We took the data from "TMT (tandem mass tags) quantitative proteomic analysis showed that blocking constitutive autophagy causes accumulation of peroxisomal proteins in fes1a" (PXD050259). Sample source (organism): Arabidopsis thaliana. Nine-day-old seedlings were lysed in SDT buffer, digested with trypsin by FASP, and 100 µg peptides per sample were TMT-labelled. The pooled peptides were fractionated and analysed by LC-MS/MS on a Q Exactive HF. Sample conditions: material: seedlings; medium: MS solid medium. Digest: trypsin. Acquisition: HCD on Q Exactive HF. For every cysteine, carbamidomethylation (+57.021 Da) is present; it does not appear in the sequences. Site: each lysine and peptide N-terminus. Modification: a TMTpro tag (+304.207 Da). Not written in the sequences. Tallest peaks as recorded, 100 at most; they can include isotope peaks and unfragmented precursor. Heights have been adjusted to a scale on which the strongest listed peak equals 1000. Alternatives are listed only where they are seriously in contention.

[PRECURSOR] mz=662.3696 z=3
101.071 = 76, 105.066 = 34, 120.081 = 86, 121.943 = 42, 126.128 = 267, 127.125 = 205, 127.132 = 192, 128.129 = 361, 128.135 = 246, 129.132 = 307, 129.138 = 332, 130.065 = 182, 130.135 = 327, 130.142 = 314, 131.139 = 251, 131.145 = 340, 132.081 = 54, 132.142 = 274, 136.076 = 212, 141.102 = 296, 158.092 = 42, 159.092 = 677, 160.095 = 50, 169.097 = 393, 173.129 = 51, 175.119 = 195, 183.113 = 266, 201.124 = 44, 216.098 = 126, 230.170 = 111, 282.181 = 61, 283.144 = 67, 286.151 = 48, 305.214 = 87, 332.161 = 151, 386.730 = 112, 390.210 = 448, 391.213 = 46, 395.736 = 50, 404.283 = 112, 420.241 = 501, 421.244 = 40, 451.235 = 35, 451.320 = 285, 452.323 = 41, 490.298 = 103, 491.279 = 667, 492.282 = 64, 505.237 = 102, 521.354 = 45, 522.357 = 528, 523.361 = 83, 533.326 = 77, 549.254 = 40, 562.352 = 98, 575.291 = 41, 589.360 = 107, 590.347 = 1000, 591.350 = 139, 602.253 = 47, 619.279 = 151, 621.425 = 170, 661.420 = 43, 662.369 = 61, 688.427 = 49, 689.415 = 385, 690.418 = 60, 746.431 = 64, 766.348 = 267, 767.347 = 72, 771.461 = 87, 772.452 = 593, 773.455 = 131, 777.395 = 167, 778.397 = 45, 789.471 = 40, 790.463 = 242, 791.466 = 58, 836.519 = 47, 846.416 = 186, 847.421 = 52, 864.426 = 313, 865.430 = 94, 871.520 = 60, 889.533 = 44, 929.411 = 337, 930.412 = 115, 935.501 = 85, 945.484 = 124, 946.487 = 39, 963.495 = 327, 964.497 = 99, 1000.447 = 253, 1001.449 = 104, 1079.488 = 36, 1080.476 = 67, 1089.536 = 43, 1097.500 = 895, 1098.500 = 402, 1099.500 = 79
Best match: VEEDSVWSQVAK
Estimated probability: 99%
Also possible: none found
Modified residues: only the fixed ones | Elemental formula: C76[13C]14H143N17[15N]4O28 | Monoisotopic mass: 1984.0763 Da | Error: +5.4 ppm | Taxon: Arabidopsis thaliana
Fragment assignments:
159.092  Imm-W
522.357  y2
128.129  tag reporter
131.145  tag reporter
129.138  tag reporter
963.495  b6
130.135  tag reporter
130.142  tag reporter
864.426  b5
129.132  tag reporter
451.320  y1
132.142  tag reporter
126.128  tag reporter
131.139  tag reporter
128.135  tag reporter
127.125  tag reporter
127.132  tag reporter
846.416  b5-18
621.425  y3
777.395  b4
945.484  b6-18
404.283  b1
964.497  b6 13C
865.430  b5 13C
305.214  whole tag
935.501  a6
523.361  y2 13C
533.326  b2
101.071  Imm-Q
662.369  p^3
847.421  b5-18 13C
160.095  Imm-W 13C
836.519  y5
778.397  b4 13C
452.323  y1 13C
946.487  b6-18 13C